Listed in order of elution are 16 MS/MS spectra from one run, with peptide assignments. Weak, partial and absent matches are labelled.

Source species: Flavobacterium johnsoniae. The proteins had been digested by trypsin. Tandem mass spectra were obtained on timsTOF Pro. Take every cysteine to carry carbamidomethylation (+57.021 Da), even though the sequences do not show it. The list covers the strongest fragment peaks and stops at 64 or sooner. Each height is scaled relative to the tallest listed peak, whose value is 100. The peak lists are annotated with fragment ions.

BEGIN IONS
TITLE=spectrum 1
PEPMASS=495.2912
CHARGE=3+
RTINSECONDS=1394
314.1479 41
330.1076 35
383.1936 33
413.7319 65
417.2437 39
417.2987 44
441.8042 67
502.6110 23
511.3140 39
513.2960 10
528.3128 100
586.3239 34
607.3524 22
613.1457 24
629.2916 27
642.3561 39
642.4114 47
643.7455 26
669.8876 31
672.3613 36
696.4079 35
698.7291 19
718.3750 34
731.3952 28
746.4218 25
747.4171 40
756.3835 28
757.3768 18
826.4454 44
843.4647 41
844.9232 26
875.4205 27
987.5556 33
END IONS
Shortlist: none found

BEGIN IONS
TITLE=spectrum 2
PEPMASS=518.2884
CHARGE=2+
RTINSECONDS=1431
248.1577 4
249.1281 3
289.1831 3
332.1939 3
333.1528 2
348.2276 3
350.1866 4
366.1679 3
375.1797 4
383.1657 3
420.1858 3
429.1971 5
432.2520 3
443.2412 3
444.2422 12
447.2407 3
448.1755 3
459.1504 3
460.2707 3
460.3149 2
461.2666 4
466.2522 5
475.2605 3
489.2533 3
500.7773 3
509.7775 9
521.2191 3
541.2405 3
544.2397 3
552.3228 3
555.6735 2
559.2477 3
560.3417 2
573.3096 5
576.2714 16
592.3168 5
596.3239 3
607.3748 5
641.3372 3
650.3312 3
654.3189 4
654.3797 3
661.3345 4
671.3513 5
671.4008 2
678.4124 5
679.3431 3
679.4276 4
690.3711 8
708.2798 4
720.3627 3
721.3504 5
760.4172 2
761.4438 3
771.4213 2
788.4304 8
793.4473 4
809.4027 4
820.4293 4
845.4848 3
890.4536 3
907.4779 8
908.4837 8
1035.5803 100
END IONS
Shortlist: unassigned

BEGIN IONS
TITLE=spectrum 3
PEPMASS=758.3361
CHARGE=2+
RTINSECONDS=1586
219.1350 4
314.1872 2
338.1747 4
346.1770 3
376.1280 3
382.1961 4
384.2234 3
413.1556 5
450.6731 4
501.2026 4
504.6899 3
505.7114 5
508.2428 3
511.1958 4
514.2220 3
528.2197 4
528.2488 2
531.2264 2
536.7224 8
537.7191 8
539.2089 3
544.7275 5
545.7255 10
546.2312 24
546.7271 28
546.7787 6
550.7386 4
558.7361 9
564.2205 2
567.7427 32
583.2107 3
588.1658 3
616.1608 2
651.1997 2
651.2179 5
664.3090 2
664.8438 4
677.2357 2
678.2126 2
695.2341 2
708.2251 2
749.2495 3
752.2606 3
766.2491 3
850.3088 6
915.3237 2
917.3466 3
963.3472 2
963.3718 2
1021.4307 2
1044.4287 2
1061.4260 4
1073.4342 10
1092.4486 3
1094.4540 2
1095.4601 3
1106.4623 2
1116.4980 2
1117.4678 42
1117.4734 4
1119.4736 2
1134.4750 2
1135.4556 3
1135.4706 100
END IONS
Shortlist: no peptide assigned

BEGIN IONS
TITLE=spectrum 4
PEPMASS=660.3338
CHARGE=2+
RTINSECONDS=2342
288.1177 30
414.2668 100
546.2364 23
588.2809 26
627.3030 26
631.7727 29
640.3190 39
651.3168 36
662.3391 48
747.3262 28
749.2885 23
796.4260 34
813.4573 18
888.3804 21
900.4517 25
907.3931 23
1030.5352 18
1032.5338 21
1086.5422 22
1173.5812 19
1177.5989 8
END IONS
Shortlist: not identified

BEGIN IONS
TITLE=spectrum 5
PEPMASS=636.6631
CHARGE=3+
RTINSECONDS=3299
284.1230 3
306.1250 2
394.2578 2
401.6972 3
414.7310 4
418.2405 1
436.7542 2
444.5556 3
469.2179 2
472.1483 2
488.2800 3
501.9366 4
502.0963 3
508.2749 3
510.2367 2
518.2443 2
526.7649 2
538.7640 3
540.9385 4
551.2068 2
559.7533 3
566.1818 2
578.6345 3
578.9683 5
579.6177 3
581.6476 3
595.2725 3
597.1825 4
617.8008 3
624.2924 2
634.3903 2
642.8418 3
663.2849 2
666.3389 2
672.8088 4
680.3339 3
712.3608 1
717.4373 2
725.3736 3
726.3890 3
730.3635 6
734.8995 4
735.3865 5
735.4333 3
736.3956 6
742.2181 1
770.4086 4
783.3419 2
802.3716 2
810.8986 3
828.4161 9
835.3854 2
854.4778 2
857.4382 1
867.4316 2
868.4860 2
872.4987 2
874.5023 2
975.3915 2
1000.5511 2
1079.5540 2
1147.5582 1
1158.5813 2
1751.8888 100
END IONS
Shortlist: none found

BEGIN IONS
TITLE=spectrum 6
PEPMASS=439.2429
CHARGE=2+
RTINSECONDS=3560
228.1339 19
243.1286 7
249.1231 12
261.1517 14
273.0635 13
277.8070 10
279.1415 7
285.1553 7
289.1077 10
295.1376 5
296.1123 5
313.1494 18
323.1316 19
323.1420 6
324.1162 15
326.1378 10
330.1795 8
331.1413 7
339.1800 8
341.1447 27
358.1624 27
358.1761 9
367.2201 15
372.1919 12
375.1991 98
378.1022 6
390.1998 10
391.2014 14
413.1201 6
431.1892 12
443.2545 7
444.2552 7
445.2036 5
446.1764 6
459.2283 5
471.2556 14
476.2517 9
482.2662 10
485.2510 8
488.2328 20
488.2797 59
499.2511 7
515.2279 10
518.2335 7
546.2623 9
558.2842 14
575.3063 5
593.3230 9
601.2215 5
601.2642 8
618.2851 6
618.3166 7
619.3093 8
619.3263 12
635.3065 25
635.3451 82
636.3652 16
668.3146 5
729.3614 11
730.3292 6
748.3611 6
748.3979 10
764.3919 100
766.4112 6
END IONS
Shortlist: none found

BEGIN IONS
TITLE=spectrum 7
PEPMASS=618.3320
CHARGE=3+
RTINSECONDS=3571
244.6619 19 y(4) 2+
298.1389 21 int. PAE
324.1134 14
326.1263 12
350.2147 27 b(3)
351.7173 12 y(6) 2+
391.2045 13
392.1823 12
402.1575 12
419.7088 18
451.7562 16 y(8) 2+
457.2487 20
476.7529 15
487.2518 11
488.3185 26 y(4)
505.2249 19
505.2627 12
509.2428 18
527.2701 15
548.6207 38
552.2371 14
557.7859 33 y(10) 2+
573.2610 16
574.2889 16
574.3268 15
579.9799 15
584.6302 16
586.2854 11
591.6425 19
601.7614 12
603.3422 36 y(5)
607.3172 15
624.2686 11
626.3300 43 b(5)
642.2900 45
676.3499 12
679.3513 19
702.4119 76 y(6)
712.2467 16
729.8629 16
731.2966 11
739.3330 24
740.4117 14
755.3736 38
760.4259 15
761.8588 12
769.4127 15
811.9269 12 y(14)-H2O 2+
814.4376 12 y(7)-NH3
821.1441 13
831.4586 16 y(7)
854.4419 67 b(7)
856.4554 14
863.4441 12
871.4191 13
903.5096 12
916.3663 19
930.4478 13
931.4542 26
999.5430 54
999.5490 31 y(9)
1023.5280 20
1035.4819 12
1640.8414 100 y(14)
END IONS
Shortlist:
1. VIHFEIDPAEVDKNVK | 99%
Molecular formula: C84H133N21O26
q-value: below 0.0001

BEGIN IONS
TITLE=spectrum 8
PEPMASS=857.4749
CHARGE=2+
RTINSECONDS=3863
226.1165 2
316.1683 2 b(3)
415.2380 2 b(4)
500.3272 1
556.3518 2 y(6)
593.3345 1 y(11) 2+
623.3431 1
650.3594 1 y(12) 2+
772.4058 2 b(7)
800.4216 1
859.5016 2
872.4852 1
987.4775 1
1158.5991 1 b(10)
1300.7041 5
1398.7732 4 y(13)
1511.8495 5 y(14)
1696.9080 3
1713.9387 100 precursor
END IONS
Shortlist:
1. AMLVNKDCIIGLAAPK | 90%
Molecular formula: C75H132N20O21S2
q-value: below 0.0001
Protein match: Homogentisate 1,2-dioxygenase (SAMN05444388_10987, A0A1M5S2T9)

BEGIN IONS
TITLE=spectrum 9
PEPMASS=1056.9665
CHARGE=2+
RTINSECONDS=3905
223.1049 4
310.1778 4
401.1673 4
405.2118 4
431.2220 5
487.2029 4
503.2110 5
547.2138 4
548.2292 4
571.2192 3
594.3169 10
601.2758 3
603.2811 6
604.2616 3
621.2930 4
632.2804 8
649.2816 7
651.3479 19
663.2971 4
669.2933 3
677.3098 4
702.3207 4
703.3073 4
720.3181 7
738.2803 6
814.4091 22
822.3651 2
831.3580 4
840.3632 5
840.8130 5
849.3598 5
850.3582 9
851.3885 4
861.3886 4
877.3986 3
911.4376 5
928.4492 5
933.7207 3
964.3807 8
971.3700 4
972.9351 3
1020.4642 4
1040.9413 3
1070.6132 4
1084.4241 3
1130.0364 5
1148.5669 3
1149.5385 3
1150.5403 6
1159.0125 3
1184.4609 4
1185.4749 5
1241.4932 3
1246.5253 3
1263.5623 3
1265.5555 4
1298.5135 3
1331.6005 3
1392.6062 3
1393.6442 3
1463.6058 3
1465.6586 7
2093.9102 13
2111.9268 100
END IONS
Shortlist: none found
Part of the spectrum fits: GLDFDTAEDGYNYGGNIYK, charge 2, m/z 1056.46; its peaks: 310.1778: y(2), 649.2816: b(6), 651.3479: y(6), 720.3181: b(7), 814.4091: y(7), 849.3598: b(8), 928.4492: y(8), 1263.5623: y(11), 1298.5135: b(12), 1392.6062: y(12)

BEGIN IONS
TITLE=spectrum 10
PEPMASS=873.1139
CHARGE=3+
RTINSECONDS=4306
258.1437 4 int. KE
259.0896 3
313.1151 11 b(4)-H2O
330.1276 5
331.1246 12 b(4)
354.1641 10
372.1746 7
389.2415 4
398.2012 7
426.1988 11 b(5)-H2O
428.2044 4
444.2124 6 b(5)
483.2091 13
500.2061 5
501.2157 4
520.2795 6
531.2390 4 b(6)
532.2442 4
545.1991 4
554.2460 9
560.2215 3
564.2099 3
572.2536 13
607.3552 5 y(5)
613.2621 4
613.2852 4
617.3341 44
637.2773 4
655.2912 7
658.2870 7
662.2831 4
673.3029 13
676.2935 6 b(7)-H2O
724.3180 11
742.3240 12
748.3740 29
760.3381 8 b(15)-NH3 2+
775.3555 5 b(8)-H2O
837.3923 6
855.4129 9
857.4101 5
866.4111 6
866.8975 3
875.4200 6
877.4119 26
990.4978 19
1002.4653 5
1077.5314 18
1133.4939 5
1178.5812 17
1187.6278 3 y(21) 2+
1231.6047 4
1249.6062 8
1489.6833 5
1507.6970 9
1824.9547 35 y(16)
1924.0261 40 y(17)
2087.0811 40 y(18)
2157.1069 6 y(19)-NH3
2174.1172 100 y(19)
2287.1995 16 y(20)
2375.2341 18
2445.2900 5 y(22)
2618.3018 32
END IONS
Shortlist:
1. DGASISYVGSDENIKEFVVFANKK | 90%
Molecular formula: C117H181N29O39
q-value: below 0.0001
Protein match: DUF4252 domain-containing protein (SAMN05444388_10378, A0A1M5KH81)

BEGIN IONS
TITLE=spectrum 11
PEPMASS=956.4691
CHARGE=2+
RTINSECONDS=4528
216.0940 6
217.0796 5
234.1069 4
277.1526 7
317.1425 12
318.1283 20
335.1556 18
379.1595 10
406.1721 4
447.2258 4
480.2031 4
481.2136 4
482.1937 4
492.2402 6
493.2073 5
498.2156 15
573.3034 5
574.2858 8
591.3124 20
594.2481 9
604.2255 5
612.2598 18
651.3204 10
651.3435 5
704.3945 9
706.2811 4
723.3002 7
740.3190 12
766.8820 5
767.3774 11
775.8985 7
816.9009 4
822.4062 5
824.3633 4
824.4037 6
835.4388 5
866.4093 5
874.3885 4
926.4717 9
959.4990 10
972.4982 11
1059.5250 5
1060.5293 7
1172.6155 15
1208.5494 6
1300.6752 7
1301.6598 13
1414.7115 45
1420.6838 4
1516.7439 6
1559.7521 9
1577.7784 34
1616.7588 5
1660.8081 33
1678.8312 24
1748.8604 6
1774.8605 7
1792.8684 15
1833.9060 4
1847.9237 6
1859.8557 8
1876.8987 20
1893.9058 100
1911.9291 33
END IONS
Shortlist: no reliable match

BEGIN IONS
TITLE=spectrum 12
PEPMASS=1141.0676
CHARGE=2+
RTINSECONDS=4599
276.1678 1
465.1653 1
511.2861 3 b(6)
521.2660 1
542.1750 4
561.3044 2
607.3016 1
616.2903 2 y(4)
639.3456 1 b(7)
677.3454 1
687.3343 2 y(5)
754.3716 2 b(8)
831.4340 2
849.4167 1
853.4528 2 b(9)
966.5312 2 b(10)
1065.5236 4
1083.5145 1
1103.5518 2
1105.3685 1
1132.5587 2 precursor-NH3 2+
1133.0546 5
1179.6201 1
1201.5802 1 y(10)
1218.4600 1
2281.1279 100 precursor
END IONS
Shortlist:
1. VGPAVSQDVLNNTIGEAYFMR | 90%
Molecular formula: C100H157N27O32S
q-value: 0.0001
Protein match: Starch-binding associating with outer membrane (SAMN05444388_102528, A0A1M5JHB5)

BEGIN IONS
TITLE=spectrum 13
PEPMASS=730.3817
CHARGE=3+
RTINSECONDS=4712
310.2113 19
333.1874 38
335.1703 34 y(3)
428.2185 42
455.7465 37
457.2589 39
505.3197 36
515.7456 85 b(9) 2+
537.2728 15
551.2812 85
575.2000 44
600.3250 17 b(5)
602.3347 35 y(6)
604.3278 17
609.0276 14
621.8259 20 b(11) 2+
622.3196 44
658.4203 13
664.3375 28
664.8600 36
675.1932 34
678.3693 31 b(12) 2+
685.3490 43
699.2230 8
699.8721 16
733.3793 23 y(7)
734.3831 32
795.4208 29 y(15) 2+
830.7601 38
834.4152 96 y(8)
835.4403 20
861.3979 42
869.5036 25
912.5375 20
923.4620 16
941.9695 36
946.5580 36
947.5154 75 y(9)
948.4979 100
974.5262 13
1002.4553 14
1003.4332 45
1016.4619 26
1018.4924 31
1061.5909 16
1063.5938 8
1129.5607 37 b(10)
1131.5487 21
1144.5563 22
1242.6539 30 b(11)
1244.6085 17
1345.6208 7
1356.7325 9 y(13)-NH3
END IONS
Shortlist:
1. IKDGWTDVDVIITMPAVMGK | 90%
Molecular formula: C98H161N23O29S2
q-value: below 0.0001
Protein match: Large ribosomal subunit protein uL1 (rplA, A5FIJ0)

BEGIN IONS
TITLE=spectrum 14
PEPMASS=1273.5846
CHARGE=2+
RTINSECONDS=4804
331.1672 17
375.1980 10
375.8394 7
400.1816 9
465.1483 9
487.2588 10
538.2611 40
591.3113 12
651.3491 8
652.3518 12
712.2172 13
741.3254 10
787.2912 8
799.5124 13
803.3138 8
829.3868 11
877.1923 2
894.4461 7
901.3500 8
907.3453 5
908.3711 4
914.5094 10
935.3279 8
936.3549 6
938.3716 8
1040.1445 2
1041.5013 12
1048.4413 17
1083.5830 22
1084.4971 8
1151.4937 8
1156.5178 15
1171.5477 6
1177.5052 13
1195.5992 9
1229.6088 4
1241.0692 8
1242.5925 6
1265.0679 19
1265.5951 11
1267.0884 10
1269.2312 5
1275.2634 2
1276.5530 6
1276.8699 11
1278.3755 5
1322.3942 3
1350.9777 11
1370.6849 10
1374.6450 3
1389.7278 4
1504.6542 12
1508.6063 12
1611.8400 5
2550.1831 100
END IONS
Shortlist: no confident match
Part of the spectrum fits: LGDNADM[Oxidation]AMIELVDFNELYNGGK, charge 2, m/z 1273.08; its peaks: 375.1980: y(4), 400.1816: b(4), 538.2611: y(5), 651.3491: y(6), 1041.5013: y(9), 1048.4413: b(10)

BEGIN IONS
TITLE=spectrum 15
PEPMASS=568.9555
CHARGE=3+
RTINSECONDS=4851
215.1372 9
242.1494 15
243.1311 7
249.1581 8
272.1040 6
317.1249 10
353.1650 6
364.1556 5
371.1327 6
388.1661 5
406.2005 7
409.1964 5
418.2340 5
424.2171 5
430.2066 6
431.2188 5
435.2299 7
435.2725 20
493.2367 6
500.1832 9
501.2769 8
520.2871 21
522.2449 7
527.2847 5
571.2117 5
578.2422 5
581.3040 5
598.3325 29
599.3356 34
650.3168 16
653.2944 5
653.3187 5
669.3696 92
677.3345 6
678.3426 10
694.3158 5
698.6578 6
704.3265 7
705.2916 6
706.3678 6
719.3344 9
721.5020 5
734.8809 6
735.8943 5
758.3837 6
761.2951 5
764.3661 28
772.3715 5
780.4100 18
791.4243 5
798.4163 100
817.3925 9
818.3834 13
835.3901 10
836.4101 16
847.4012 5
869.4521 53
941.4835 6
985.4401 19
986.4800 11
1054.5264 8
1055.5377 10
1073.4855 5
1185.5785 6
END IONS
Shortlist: none found
Part of the spectrum fits: EIYLMNAAEAYFLR, charge 3, m/z 568.62; its peaks: 406.2005: b(3), 435.2725: y(3), 598.3325: y(4), 669.3696: y(5), 764.3661: b(6), 798.4163: y(6), 869.4521: y(7), 1054.5264: y(9), 1185.5785: y(10)

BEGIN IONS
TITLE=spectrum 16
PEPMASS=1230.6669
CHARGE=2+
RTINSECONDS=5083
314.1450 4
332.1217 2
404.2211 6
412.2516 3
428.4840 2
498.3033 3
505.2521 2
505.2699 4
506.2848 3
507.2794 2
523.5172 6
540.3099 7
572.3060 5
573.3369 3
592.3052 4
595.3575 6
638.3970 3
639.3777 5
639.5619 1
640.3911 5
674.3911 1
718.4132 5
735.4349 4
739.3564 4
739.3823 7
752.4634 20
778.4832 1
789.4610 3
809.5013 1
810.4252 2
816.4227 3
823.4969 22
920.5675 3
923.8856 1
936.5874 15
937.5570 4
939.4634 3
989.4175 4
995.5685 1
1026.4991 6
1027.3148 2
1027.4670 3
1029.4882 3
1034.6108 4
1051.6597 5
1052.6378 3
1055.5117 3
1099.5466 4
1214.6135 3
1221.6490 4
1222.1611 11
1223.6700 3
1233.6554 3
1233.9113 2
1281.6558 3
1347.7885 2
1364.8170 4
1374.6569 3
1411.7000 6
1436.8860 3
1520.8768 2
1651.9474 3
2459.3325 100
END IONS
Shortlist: unknown
Part of the spectrum fits: NAQLLVLAINQALASEAFSTAGTR, charge 2, m/z 1230.16; its peaks: 314.1450: b(3), 505.2699: y(5), 540.3099: b(5), 592.3052: y(6), 639.3777: b(6), 752.4634: b(7), 936.5874: b(9), 1520.8768: b(15)